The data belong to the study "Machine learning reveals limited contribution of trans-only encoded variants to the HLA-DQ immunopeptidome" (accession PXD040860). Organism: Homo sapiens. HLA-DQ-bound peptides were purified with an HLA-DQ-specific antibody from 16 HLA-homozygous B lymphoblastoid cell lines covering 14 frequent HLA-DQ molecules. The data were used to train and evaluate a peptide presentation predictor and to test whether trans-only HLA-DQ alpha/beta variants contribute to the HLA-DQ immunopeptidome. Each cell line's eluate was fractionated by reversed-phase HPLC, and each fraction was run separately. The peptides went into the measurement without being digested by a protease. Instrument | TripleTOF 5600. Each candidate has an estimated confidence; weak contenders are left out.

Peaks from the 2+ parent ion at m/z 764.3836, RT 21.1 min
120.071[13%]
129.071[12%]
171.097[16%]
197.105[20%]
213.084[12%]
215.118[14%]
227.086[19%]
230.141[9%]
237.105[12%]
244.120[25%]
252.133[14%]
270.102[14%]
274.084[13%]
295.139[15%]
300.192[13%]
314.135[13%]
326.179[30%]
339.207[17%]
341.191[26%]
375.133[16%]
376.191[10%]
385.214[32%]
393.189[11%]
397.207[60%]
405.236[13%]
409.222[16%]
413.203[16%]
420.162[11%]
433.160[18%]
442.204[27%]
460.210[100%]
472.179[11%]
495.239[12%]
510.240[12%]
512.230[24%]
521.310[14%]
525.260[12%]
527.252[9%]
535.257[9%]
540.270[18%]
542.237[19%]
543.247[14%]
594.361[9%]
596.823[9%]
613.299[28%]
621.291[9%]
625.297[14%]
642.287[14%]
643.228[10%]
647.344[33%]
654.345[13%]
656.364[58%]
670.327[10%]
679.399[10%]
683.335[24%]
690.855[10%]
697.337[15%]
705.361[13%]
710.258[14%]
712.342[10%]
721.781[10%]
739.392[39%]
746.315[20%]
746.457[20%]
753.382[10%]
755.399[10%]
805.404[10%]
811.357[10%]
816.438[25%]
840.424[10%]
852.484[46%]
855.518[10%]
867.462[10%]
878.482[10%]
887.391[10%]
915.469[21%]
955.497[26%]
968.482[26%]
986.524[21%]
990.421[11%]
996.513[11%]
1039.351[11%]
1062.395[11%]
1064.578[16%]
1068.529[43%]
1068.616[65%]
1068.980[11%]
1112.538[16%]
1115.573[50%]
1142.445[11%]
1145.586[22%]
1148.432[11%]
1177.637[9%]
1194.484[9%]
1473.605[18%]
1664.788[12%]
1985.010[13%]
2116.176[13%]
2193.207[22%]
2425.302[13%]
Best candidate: TDPVEAVKDIPDGAT (confidence 0.99)
PTMs: none; Chemical formula: C65H106N16O26; Bonds covered: 9 of 14; Protein: Succinyl-CoA:3-ketoacid coenzyme A transferase 1, mitochondrial (OXCT1, P55809); Protein positions: 44-58; Taxon: Homo sapiens; Residues whose order the peaks leave open: T1-D2, P11-T15
Annotation:
460.210	y5
816.438	y8
915.469	y9
986.524	y10
1115.573	y11
656.364	y13++
314.135	b3
413.203	b4
542.237	b5
613.299	b6
712.342	b7
840.424	b8
955.497	b9
1068.529	b10
442.204	y5-H2O
670.327	y7-H2O
968.482	y10-H2O
647.344	y13-H2O++
705.361	y14-NH3++
385.214	a4
755.399	prec-H2O++
397.207	PVEA internal
543.247	b5 isotope